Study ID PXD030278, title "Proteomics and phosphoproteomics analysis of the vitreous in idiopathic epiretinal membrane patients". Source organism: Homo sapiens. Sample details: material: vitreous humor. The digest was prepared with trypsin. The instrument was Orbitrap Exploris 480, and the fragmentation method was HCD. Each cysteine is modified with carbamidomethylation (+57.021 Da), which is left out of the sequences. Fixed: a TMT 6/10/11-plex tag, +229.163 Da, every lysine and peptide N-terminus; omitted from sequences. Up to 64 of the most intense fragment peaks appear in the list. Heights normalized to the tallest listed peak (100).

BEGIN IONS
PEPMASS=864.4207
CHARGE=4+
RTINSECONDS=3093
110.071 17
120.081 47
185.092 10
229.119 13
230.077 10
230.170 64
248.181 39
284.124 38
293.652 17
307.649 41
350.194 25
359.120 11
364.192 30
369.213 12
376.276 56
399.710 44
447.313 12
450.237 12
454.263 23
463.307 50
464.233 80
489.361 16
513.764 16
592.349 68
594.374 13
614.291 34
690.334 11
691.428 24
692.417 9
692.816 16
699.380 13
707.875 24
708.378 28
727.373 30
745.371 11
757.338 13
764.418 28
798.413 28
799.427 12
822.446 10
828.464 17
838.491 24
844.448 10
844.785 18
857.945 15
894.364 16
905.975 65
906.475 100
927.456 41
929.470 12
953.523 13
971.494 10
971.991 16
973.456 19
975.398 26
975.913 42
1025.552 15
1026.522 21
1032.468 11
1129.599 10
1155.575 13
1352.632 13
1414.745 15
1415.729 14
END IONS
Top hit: no confident match
Measured neutral mass: 3453.654 Da